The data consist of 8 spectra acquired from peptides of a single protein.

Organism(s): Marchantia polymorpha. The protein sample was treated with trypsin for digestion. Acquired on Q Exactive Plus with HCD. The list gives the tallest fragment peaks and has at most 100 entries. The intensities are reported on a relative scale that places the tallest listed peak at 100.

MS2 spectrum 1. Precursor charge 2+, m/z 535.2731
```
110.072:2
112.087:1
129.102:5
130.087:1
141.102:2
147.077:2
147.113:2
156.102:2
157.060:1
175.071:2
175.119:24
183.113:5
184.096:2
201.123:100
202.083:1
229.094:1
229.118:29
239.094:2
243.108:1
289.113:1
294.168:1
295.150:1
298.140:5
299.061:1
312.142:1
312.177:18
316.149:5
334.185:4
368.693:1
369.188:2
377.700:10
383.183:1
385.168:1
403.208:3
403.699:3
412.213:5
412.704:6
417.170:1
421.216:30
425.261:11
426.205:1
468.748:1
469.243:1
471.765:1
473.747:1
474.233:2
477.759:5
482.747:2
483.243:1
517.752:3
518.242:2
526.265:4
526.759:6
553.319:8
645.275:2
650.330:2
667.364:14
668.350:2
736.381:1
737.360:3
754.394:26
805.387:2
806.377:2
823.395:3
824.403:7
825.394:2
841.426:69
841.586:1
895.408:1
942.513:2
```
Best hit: DLSSNQLHR (confidence 0.99)
Peak assignments:
- 175.119: y1
- 312.177: y2
- 425.261: y3
- 553.319: y4
- 667.364: y5
- 334.185: y5++
- 754.394: y6
- 377.700: y6++
- 841.426: y7
- 421.216: y7++
- 477.759: y8++
- 229.118: b2
- 316.149: b3
- 294.168: y2-H2O
- 295.150: y2-NH3
- 650.330: y5-NH3
- 736.381: y6-H2O
- 737.360: y6-NH3
- 368.693: y6-H2O++
- 369.188: y6-NH3++
- 824.403: y7-NH3
- 412.213: y7-H2O++
- 412.704: y7-NH3++
- 468.748: y8-H2O++
- 469.243: y8-NH3++
- 298.140: b3-H2O
- 385.168: b4-H2O
- 201.123: a2
- 526.265: prec-H2O++
- 526.759: prec-NH3++
- 147.077: int. SS-CO
- 157.060: int. SS-H2O
- 175.071: int. SS
- 202.083: int. SN
- 243.108: int. NQ
- 289.113: int. SSN
- 417.170: int. SSNQ
- 110.072: immonium H
- 112.087: immonium R-NH3

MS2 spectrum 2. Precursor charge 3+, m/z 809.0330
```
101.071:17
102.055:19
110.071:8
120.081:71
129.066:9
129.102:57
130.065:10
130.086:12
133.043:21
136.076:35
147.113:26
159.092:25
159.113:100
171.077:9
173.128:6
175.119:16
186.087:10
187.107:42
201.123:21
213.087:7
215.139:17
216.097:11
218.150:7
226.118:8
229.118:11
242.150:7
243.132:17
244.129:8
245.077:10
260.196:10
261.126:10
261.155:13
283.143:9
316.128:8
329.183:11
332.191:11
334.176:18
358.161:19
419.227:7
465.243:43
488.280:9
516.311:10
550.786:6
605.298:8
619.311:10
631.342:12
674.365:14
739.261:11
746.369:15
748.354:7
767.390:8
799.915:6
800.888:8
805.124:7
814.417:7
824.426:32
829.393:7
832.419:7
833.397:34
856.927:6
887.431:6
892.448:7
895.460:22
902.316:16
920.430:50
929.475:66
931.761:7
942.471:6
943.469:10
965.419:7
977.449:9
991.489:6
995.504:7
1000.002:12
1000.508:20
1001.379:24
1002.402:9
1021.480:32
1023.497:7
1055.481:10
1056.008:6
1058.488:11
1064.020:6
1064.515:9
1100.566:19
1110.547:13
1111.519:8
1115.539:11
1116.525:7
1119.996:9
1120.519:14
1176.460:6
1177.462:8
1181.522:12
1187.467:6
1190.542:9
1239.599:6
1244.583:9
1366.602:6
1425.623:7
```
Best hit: SVFYKDFLDEC[Carbamidomethyl]TSSDDQQLK (confidence 0.99)
Peak assignments:
- 147.113: y1
- 260.196: y2
- 516.311: y4
- 631.342: y5
- 746.369: y6
- 833.397: y7
- 920.430: y8
- 1021.480: y9
- 1181.522: y10
- 1119.996: y18++
- 187.107: b2
- 334.176: b3
- 887.431: b7
- 1000.508: b8
- 1115.539: b9
- 1244.583: b10
- 129.102: y1-H2O
- 130.086: y1-NH3
- 159.113: a2
- 358.161: int. LDE
- 101.071: immonium Q
- 102.055: immonium E
- 120.081: immonium F
- 133.043: immonium C(cam)
- 136.076: immonium Y
Probable second peptide in the scan: KDEDDILIWGVANK, 2+, precursor 808.42. Ions: b2 244.129, y2 261.155, y3 332.191, y5 488.280, y6 674.365, b7 829.393, b8 942.471

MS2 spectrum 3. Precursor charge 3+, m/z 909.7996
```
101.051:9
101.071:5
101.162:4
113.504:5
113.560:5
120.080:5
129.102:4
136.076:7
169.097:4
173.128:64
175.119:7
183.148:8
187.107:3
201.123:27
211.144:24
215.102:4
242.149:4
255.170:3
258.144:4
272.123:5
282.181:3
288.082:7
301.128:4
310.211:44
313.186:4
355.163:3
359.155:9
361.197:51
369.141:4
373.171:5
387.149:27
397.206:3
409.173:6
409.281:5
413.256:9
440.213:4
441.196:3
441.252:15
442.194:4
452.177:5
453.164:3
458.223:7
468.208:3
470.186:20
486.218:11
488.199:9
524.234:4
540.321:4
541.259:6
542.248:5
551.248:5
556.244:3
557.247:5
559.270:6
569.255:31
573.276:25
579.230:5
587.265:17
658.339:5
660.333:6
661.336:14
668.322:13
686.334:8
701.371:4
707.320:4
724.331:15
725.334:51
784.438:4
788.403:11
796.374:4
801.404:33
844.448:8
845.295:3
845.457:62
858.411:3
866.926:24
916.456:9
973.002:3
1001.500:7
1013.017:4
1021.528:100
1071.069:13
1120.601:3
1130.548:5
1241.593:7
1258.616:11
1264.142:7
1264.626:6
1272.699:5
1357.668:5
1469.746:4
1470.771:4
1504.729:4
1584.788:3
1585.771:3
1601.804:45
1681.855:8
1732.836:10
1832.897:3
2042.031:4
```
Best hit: TVGDDVVPLVMPFVQENVSKPDWR (confidence 0.99)
Peak assignments:
- 175.119: y1
- 361.197: y2
- 573.276: y4
- 701.371: y5
- 788.403: y6
- 1130.548: y9
- 1258.616: y10
- 1357.668: y11
- 1601.804: y13
- 801.404: y13++
- 1732.836: y14
- 866.926: y14++
- 916.456: y15++
- 973.002: y16++
- 2042.031: y17
- 1021.528: y17++
- 1071.069: y18++
- 1120.601: y19++
- 1264.142: y22++
- 201.123: b2
- 258.144: b3
- 373.171: b4
- 488.199: b5
- 587.265: b6
- 686.334: b7
- 556.244: y4-NH3
- 1241.593: y10-NH3
- 1584.788: y13-NH3
- 858.411: y14-NH3++
- 1013.017: y17-NH3++
- 355.163: b4-H2O
- 470.186: b5-H2O
- 569.255: b6-H2O
- 668.322: b7-H2O
- 173.128: a2
- 559.270: a6
- 658.339: a7
- 169.097: int. VS-H2O
- 183.148: int. PL-CO
- 187.107: int. VS
- 211.144: int. PL
- 215.102: int. DV
- 272.123: int. VGD
- 288.082: int. GDD
- 310.211: int. VPL
- 313.186: int. SKP
- 387.149: int. VGDD
- 409.281: int. VVPL
- 441.252: int. PLVM
- 101.071: immonium Q
- 120.080: immonium F

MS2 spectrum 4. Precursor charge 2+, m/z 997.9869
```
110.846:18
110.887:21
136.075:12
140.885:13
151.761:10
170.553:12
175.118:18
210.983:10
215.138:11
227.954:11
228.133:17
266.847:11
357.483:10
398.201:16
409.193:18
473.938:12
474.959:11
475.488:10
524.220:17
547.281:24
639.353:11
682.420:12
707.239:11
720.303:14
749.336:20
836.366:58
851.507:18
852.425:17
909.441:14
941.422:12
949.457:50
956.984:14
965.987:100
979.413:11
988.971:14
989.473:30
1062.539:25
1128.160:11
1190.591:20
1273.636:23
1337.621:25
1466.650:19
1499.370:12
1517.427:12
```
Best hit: LNSTLEM[Oxidation]QILSSDDREK (confidence 0.99)
Peak assignments:
- 547.281: y4
- 749.336: y6
- 836.366: y7
- 949.457: y8
- 1062.539: y9
- 1190.591: y10
- 1337.621: y11
- 1466.650: y12
- 941.422: y16++
- 228.133: b2
- 1273.636: y11-CH4SO
- 909.441: y16-CH4SO++
- 398.201: b4-H2O
- 965.987: prec-CH4SO++
- 988.971: prec-H2O++
- 989.473: prec-NH3++

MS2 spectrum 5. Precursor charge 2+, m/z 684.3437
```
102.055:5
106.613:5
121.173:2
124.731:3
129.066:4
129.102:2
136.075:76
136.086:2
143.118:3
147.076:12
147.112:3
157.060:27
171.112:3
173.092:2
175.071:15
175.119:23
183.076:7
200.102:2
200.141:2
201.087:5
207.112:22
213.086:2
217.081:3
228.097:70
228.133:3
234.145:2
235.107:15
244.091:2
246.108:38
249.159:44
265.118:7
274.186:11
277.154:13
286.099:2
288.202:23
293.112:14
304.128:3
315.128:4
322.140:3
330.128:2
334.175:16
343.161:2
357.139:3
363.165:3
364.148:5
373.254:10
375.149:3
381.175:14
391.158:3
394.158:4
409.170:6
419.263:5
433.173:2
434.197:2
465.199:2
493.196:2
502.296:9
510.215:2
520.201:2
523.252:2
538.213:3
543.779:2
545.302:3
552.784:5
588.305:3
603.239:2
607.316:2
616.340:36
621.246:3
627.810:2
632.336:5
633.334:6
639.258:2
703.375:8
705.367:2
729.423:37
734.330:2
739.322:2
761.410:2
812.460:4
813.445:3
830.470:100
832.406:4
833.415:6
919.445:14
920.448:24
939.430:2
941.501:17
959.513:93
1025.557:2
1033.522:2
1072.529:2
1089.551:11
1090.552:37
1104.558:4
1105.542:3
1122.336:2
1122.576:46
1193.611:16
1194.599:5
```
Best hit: SSAYETLNEVVR (confidence 0.99)
Peak assignments:
- 175.119: y1
- 274.186: y2
- 373.254: y3
- 502.296: y4
- 616.340: y5
- 729.423: y6
- 830.470: y7
- 959.513: y8
- 1122.576: y9
- 1193.611: y10
- 175.071: b2
- 246.108: b3
- 409.170: b4
- 538.213: b5
- 639.258: b6
- 812.460: y7-H2O
- 813.445: y7-NH3
- 941.501: y8-H2O
- 1104.558: y9-H2O
- 1105.542: y9-NH3
- 552.784: y9-H2O++
- 588.305: y10-H2O++
- 157.060: b2-H2O
- 228.097: b3-H2O
- 391.158: b4-H2O
- 520.201: b5-H2O
- 621.246: b6-H2O
- 734.330: b7-H2O
- 147.076: a2
- 381.175: a4
- 510.215: a5
- 200.141: int. LN-CO
- 207.112: int. AY-CO
- 228.133: int. LN
- 235.107: int. AY
- 244.091: int. NE
- 265.118: int. YE-CO
- 293.112: int. YE
- 304.128: int. SAY-H2O
- 322.140: int. SAY
- 343.161: int. NEV
- 364.148: int. AYE
- 394.158: int. YET
- 465.199: int. AYET
- 102.055: immonium E
- 136.075: immonium Y
Probable second peptide in the scan: YIGLSEASAADIR, 2+, precursor 683.35. Ions: b2 277.154, y2 288.202, b3 334.175, y5 545.302, y6 632.336, y7 703.375, y9 919.445, y11 1089.551

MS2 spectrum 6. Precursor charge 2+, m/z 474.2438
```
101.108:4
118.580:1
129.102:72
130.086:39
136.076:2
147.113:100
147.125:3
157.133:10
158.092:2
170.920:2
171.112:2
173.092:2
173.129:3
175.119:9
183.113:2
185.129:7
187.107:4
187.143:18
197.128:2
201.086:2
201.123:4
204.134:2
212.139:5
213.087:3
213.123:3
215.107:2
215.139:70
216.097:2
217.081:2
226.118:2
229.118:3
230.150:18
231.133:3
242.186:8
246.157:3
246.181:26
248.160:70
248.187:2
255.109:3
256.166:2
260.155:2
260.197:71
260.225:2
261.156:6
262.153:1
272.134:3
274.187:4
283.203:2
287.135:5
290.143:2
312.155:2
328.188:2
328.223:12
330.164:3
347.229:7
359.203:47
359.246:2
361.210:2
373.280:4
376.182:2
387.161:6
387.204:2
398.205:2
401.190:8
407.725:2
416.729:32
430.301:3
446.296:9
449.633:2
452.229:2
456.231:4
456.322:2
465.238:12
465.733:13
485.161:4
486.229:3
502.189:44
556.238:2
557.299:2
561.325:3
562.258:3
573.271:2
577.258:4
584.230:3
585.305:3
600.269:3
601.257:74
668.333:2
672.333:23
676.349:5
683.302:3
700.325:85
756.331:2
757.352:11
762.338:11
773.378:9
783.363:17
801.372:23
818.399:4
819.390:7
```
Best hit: DRDDVVTK (confidence 0.99)
Peak assignments:
- 147.113: y1
- 248.160: y2
- 347.229: y3
- 446.296: y4
- 561.325: y5
- 676.349: y6
- 416.729: y7++
- 272.134: b2
- 387.161: b3
- 502.189: b4
- 601.257: b5
- 700.325: b6
- 801.372: b7
- 401.190: b7++
- 129.102: y1-H2O
- 130.086: y1-NH3
- 230.150: y2-H2O
- 231.133: y2-NH3
- 215.139: y4-NH3++
- 330.164: y6-NH3++
- 407.725: y7-H2O++
- 255.109: b2-NH3
- 485.161: b4-NH3
- 584.230: b5-NH3
- 683.302: b6-NH3
- 783.363: b7-H2O
- 672.333: a6
- 773.378: a7
- 465.238: prec-H2O++
- 465.733: prec-NH3++
- 173.129: int. VT-CO
- 183.113: int. VT-H2O
- 201.123: int. VT
- 486.229: int. RDDV
- 101.108: immonium K

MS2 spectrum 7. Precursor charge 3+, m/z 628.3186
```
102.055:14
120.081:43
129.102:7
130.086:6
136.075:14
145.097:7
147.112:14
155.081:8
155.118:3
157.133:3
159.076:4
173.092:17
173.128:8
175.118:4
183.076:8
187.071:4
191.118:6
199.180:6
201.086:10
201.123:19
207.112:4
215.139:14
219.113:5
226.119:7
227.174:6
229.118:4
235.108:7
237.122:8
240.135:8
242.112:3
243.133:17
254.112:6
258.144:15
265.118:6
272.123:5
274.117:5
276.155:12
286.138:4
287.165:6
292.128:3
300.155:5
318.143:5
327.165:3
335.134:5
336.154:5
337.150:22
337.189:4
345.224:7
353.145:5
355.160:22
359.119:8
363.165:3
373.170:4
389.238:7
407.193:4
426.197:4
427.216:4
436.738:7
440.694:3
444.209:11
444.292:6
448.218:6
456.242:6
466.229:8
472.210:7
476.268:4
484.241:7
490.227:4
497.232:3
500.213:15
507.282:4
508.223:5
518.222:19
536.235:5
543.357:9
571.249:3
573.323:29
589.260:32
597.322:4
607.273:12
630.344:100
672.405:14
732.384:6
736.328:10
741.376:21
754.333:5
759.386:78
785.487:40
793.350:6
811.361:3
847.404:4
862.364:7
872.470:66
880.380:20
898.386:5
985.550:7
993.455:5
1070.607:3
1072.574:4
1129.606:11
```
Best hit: EAATYAFGSILEGPSLEK (confidence 0.99)
Peak assignments:
- 147.112: y1
- 276.155: y2
- 389.238: y3
- 476.268: y4
- 573.323: y5
- 287.165: y5++
- 630.344: y6
- 759.386: y7
- 872.470: y8
- 436.738: y8++
- 985.550: y9
- 1072.574: y10
- 1129.606: y11
- 201.086: b2
- 272.123: b3
- 373.170: b4
- 536.235: b5
- 607.273: b6
- 754.333: b7
- 811.361: b8
- 898.386: b9
- 129.102: y1-H2O
- 130.086: y1-NH3
- 258.144: y2-H2O
- 741.376: y7-H2O
- 183.076: b2-H2O
- 254.112: b3-H2O
- 355.160: b4-H2O
- 518.222: b5-H2O
- 589.260: b6-H2O
- 736.328: b7-H2O
- 793.350: b8-H2O
- 880.380: b9-H2O
- 993.455: b10-H2O
- 102.055: a1
- 173.092: a2
- 155.081: int. GP
- 159.076: int. EG-CO
- 173.128: int. SI-CO
- 187.071: int. EG
- 191.118: int. AF-CO
- 199.180: int. IL-CO
- 201.123: int. SI
- 207.112: int. YA-CO
- 215.139: int. LE-CO
- 219.113: int. AF
- 227.174: int. IL
- 235.108: int. YA
- 237.122: int. TY-CO
- 242.112: int. GPS
- 243.133: int. LE
- 265.118: int. TY
- 274.117: int. FGS-H2O
- 292.128: int. FGS
- 300.155: int. LEG
- 318.143: int. ATY-H2O
- 336.154: int. ATY
- 363.165: int. AFGS
- 407.193: int. AATY
- 427.216: int. PSLE
- 120.081: immonium F
- 136.075: immonium Y

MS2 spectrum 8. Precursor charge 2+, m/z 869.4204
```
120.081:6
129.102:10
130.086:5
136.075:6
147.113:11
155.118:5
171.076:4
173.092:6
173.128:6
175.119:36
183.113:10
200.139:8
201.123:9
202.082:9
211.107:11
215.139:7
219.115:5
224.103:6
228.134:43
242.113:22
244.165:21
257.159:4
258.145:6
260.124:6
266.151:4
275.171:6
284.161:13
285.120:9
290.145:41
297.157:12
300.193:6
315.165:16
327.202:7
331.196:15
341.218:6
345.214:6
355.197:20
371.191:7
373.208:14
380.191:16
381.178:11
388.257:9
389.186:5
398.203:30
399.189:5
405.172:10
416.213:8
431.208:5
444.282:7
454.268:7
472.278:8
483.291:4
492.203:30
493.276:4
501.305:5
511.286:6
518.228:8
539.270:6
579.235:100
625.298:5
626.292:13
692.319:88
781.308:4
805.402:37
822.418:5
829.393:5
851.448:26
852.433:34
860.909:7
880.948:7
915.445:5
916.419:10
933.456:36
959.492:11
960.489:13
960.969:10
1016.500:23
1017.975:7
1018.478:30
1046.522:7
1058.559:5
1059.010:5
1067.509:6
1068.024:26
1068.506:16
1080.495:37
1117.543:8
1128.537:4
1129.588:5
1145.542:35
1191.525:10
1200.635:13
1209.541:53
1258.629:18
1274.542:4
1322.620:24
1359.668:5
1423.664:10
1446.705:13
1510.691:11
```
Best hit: LNSTLEM[Oxidation]QILSSDDR (confidence 0.99)
Peak assignments:
- 175.119: y1
- 290.145: y2
- 405.172: y3
- 492.203: y4
- 579.235: y5
- 692.319: y6
- 805.402: y7
- 933.456: y8
- 1080.495: y9
- 1209.541: y10
- 1322.620: y11
- 1423.664: y12
- 1510.691: y13
- 228.134: b2
- 315.165: b3
- 416.213: b4
- 1046.522: b9
- 915.445: y8-H2O
- 1016.500: y9-CH4SO
- 1145.542: y10-CH4SO
- 1191.525: y10-H2O
- 1258.629: y11-CH4SO
- 1359.668: y12-CH4SO
- 1446.705: y13-CH4SO
- 211.107: b2-NH3
- 297.157: b3-H2O
- 398.203: b4-H2O
- 399.189: b4-NH3
- 511.286: b5-H2O
- 200.139: a2
- 860.909: prec-NH3++
- 173.128: int. LS-CO
- 183.113: int. LS-H2O
- 201.123: int. LS
- 202.082: int. NS
- 215.139: int. TL
- 389.186: int. M[Oxidation]QI
- 518.228: int. LEM[Oxidation]Q

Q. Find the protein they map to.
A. Importin N-terminal domain-containing protein (AXG93_369s1380, A0A176VSM4).

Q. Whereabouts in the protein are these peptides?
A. TVGDDVVPLVMPFVQENVSKPDWR (363-386), EAATYAFGSILEGPSLEK (389-406), SSAYETLNEVVR (528-539), LNSTLEMQILSSDDR (560-574), LNSTLEMQILSSDDREK (560-576), DLSSNQLHR (702-710), DRDDVVTK (808-815), SVFYKDFLDECTSSDDQQLK (839-858).

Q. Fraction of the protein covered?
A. They account for 108 of the protein's 874 residues (12%).